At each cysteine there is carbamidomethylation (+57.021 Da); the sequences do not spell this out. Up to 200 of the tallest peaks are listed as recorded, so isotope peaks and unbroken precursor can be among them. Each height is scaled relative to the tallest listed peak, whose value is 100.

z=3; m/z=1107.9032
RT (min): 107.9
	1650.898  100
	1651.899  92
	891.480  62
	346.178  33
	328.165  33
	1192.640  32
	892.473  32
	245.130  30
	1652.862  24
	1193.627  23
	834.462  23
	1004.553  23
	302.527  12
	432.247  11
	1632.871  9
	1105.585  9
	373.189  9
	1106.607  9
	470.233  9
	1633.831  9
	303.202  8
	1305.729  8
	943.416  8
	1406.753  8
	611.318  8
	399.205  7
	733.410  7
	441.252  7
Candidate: LMQTEGETAGAGAAAAAGIPFTLSTLGTTSIEGVK (confidence 90%)
Modifications: none; Elemental formula: C143H237N37O51S; Monoisotopic mass: 3320.6810 Da; Precursor mass error: +2.0 ppm; Matched intensity: 77%; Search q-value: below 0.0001; Observed mass: 3320.688 Da
Fragment ions:
  303.202 y3
  432.247 y4
  733.410 y7
  834.462 y8
  891.480 y9
  1004.553 y10
  1192.640 y12
  1305.729 y13
  1406.753 y14
  1650.898 y16
  245.130 b2
  373.189 b3
  1632.871 y16-H2O
  943.416 b9-H2O
  328.165 PFT-H2O internal
  346.178 PFT internal
  1651.899 y16 iso1

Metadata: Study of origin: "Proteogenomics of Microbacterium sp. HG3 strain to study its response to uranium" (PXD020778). This one is from Microbacterium sp. Sample details: strain: HG3. Digestion was done with trypsin. Acquired on Q Exactive HF.